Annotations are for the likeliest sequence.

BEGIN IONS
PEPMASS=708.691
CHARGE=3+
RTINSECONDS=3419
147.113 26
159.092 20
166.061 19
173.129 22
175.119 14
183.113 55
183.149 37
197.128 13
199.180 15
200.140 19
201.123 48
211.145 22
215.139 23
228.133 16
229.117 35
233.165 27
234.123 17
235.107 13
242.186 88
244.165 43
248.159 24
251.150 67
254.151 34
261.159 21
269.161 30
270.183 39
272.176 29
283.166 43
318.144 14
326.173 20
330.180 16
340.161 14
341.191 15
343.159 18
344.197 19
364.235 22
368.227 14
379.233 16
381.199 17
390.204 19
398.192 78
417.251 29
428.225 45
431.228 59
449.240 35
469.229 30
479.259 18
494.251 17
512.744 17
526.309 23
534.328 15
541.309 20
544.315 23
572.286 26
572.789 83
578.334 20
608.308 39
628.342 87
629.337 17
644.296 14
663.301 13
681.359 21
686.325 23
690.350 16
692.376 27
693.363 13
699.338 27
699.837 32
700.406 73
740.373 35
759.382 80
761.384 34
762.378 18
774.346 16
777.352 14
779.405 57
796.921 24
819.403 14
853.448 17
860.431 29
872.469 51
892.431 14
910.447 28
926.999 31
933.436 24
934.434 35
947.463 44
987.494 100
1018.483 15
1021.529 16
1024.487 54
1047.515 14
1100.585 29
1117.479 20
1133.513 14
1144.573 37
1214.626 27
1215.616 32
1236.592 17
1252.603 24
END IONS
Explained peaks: 147.113 = y1; 341.191 = y3; 428.225 = y4; 541.309 = y5; 628.342 = y6; 759.382 = y7; 872.469 = y8; 987.494 = y9; 494.251 = y9²⁺; 1100.585 = y10; 1214.626 = y11; 251.150 = b2; 364.235 = b3; 479.259 = b4; 578.334 = b5; 692.376 = b6; 779.405 = b7; 390.204 = b7²⁺; 910.447 = b8; 1024.487 = b9; 512.744 = b9²⁺; 1252.603 = b11; 892.431 = b16²⁺; 762.378 = b7-NH3; 381.199 = b7-H2O²⁺; 343.159 = internal NID
Putative peptide: IHLDVNSMNIDLMSISGHK, 99%
Modifications: none
Share of listed intensity explained: 31%
Bonds covered: 16 of 18
Protein match: cysteine desulfurase (PSYICH_LOCUS13218, A0A9P0D324)
Protein positions: 229-247
Measured neutral mass: 2123.051 Da
Order taken from the database: I1-H2, G17-H18

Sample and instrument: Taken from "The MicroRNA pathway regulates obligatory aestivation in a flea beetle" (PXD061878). Organism of origin: Psylliodes chrysocephalus. Enzyme: trypsin. Acquisition details: instrument Q Exactive, fragmentation HCD.